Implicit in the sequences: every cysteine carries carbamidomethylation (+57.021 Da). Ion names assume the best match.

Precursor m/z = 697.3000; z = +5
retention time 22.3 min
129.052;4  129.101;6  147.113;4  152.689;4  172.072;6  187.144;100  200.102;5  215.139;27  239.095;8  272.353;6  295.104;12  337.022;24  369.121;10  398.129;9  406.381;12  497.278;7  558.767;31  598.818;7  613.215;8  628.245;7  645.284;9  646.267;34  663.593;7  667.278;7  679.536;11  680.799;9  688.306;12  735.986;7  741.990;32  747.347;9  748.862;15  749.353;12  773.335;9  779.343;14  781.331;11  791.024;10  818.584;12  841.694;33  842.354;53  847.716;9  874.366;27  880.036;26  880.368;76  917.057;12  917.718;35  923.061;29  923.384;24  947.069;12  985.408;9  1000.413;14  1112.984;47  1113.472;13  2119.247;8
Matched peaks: 147.113 [y1 +K]; 558.767 [y10(2+)]; 680.799 [y12(2+) +ED]; 781.331 [y14(2+) +SN]; 874.366 [y16(2+) +GE]; 1000.413 [y18(2+) +HN[Deamidated]]; 667.278 [y18(3+)]; 1112.984 [y20(2+) +PQ]; 880.368 [y24(3+)]; 923.061 [y25(3+) +Q]; 215.139 [b2 +TL]; 645.284 [b7]; 129.101 [y1-18]; 923.384 [y17-17(2+)]; 187.144 [a2]; 172.072 [int. NG]; 200.102 [int. AQ]
Top hit: TLNGGSDAQDGNQPQHN[Deamidated]GESNEDSKDNHEASTK, likely or TLNGGSDAQDGNQPQHNGESNEDSKDNHEASTK via the M+1 peak, long shot
Taxon: Homo sapiens

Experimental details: Sample organism: Homo sapiens. The proteins had been digested by trypsin. The data were collected using HCD fragmentation.